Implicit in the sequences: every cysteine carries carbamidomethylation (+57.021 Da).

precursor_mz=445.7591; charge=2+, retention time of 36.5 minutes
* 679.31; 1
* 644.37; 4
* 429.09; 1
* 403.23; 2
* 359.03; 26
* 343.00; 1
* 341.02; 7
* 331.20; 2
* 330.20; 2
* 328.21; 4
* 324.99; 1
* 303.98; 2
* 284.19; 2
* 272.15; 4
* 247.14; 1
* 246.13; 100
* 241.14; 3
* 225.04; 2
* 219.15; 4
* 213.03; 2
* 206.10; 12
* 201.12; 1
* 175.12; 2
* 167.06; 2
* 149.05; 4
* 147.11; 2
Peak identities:
a2 219.15
y7 644.37
y1 147.11
y5 403.23
b2 247.14
y2-NH3 201.12
Call: FVIQGAGAK
Confidence: 0.90
PTMs: none
Formula: C41H67N11O11
Theoretical neutral mass: 889.5022 Da
Matched intensity: 8%
Backbone bonds with an ion: 3 of 8
Precursor neutral mass: 889.504 Da
Stretches of unproven order: F1-V2, I3-Q4, G5-A8

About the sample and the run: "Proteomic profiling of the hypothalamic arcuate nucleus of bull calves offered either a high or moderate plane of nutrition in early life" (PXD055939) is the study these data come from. The sample was taken from Bos taurus. The study asks how a high versus moderate plane of nutrition from 2 to 12 weeks of age affects the proteome of the hypothalamic arcuate nucleus in dairy bull calves, in the context of earlier reproductive development. Arcuate nucleus tissue was collected at 12 weeks of age from calves in both diet groups and analysed by label-free proteomics, alongside miRNA and mRNA sequencing. Peptides were generated by digestion with trypsin. For these measurements the instrument was Q Exactive HF and fragmentation was done by HCD.